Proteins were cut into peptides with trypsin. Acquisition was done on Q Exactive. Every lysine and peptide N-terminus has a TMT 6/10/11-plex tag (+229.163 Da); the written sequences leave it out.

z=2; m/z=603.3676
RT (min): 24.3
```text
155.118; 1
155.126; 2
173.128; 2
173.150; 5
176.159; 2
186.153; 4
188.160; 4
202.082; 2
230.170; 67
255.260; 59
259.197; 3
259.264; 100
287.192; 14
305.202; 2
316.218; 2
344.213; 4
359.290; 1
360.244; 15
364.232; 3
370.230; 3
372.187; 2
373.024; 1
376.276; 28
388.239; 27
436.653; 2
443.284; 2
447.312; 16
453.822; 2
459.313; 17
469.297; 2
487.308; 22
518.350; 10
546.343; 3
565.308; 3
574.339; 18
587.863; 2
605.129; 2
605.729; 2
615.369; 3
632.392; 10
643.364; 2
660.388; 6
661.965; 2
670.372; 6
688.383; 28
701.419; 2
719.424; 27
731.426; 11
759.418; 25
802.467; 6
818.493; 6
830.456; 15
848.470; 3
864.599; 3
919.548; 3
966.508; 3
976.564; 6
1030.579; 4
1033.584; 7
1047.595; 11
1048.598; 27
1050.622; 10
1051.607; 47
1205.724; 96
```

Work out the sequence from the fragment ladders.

With m/z 603.3676 and charge 2+, the precursor has a neutral mass of 1204.721 Da.

Start at 19.018 (water plus a proton) and follow the y series from the C-terminus:
y1 376.276: +357.258 = K(+229.16)
y2 447.312: +71.036 = A
y3 518.350: +71.038 = A
y4 632.392: +114.042 = N
y5 719.424: +87.032 = S
y6 818.493: +99.069 = V
y7 919.548: +101.055 = T
Whole peptide (MH+) minus the last y ion: 286.18 = G with the terminal +229.16

b series, N-terminal residue first, counted from a proton (1.007):
b1 287.192: +286.185 = G with the terminal +229.16
b2 388.239: +101.047 = T
b3 487.308: +99.069 = V
b4 574.339: +87.031 = S
b5 688.383: +114.044 = N
b6 759.418: +71.035 = A
b7 830.456: +71.038 = A
What is left from the last b ion to MH+ less water: 357.26 = K(+229.16)

The sequence assigned to this spectrum is GTVSNAAK, and its computed mass is 1204.718 Da.

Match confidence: 0.99
Labelled peaks: 1205.724 parent, 230.170 whole tag, 688.383 b5, 376.276 y1, 388.239 b2, 719.424 y5, 759.418 b6, 487.308 b3, 574.339 b4, 459.313 a3, 447.312 y2, 360.244 a2, 830.456 b7, 287.192 b1, 731.426 a6, 632.392 y4, 518.350 y3, 660.388 a5, 818.493 y6, 802.467 a7, 670.372 b5-H2O, 546.343 a4, 615.369 y4-NH3, 919.548 y7, 259.197 a1, 370.230 b2-H2O, 701.419 y5-H2O, 469.297 b3-H2O, 372.187 int VSNA